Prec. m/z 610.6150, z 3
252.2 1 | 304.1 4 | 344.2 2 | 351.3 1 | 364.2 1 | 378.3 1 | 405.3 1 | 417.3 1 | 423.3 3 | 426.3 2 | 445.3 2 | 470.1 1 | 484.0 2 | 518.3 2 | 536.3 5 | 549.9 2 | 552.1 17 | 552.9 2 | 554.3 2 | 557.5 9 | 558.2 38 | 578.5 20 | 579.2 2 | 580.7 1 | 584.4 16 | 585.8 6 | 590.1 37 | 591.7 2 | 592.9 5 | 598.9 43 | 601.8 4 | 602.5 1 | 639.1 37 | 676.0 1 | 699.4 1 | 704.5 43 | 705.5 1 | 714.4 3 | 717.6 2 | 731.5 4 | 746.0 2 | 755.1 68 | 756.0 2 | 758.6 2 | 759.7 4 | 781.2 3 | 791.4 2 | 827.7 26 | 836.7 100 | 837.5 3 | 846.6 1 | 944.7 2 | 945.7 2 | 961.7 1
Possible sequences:
#1 GTYTMYFDHYAEVPK(+8) (99%)
Precursor error: +0.5 ppm
Intensity explained: 66%
Backbone bonds with an ion: 7 of 14
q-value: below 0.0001
Neutral mass: 1828.823 Da
Residues whose order the peaks leave open: G1-T2, D8-H9, Y10-K15
Assigned peaks: b3-H2O at 304.1, b4 at 423.3, y8++ at 484.0, b5-H2O at 536.3, y13-H2O+++ at 552.1, b5 at 554.3, y9++ at 557.5, y13+++ at 558.2, y10++ at 639.1, y11++ at 704.5, y6 at 714.4, b12-H2O++ at 731.5, y12++ at 755.1, y13-H2O++ or y13-NH3++ at 827.7, y13++ at 836.7

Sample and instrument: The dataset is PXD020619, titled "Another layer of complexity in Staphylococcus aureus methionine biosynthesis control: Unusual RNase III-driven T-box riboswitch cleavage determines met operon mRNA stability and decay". Sample from Staphylococcus aureus subsp. aureus str. Newman. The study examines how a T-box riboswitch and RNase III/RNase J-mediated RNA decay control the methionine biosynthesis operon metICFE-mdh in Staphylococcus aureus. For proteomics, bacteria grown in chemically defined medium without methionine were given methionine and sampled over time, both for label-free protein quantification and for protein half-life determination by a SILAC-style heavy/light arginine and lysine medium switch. Enzymatic digestion was performed using trypsin. Peptides were fragmented with CID. Low-resolution MS/MS; allow 0.5 m/z on fragment masses.